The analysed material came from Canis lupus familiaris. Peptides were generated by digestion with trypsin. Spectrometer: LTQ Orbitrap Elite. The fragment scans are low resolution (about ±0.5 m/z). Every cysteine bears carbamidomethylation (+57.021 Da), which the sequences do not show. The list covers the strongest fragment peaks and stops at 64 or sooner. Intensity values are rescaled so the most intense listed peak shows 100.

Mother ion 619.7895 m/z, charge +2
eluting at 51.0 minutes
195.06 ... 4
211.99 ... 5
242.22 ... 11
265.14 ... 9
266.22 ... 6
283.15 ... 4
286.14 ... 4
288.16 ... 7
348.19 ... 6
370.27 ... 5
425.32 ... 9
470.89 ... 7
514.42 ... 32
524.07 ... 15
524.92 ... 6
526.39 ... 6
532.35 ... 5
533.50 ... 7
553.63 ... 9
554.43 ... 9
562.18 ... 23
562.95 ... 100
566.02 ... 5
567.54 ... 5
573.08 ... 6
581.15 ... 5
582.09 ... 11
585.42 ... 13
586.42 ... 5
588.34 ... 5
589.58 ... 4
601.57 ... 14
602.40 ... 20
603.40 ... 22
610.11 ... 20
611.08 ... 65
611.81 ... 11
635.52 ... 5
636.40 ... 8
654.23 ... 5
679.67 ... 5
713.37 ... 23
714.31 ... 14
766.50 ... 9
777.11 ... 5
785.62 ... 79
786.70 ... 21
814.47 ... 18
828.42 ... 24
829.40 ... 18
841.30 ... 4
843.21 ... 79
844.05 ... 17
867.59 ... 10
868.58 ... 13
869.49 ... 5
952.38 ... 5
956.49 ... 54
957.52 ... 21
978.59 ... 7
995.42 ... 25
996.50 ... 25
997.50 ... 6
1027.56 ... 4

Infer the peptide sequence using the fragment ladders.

Precursor record: m/z 619.7895 | charge 2+ | neutral mass 1237.564 Da.

y fragments, read from the C-terminus, starting with one water and one proton (19.018):
y2 288.16: +269.14 = perhaps L/I + R (order unknown)
y3 425.32: +137.16 = H
y4 585.42: +160.10 = C(+57.02)
y5 713.37: +127.95 = K/Q
y6 828.42: +115.05 = D
y7 956.49: +128.07 = K/Q
y8 1027.56: +71.07 = A
Interval from the last y ion to the full peptide (MH+): 211.01 = perhaps N + P (order unknown)

With a proton (1.007) as the starting point, the b ladder from the N-terminus reads:
b ion 283.15: +282.14 = an unresolved gap
b ion 526.39: +243.24 = perhaps D + K/Q, or E + N, or G + W, or R + S (order unknown)
b ion 654.23: +127.84 = K/Q
b ion 814.47: +160.24 = C(+57.02)
From the final b ion to the whole peptide (MH+ minus water): 406.09 = an unresolved gap

From these steps alone: <211.01>A(K/Q)D(K/Q)CH<269.14>.

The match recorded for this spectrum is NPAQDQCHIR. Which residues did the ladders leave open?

211.01 = NP (calculated 211.096)
269.14 = IR (calculated 269.185)
Whole peptide: calculated 1237.562 Da, measured 1237.564.

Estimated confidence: very high, 99%
Ion assignments: y9++ 562.95 | p-H2O++ 611.08 | y7 956.49 | y8++ 514.42 | y6 828.42 | y5 713.37 | y7 13C 957.52 | b7 814.47 | y4 585.42 | b3-H2O 265.14 | y3 425.32 | b6-H2O 636.40 | y2 288.16 | b5 526.39 | y4 13C 586.42 | b6 654.23 | y8 1027.56 | b3 283.15 | b2-NH3 195.06